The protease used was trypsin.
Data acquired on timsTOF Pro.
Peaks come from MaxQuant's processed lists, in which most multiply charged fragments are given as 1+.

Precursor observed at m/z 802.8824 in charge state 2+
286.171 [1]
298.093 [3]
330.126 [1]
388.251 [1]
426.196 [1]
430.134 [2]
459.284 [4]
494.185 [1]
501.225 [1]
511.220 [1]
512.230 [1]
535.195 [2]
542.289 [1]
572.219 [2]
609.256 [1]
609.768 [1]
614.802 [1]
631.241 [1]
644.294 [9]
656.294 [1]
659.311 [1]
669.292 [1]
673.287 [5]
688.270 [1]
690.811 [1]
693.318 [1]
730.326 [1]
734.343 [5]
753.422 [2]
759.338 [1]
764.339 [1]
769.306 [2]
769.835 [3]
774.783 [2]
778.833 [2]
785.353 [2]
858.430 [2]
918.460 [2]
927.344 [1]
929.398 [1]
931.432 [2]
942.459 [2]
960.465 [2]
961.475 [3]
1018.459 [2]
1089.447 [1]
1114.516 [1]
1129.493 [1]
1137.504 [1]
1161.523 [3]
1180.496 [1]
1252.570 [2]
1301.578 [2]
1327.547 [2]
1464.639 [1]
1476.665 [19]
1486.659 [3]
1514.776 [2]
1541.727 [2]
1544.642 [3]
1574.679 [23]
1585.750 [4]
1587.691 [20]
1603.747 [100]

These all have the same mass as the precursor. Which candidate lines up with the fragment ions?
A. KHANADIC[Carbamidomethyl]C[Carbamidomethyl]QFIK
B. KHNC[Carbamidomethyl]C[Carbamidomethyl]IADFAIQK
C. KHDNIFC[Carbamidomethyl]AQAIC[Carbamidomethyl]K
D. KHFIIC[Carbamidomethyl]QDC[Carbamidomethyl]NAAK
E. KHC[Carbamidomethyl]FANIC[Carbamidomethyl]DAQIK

E fits best.

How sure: confident
Fragment ions: 388.251 = y3+; 459.284 = y4+; 734.343 = y6+; 961.475 = y8+; 1476.665 = y12+; 426.196 = b3+; 644.294 = b5+; 609.256 = b10++; 673.287 = b11++; 730.326 = y12-NH3++; 1327.547 = b11-H2O+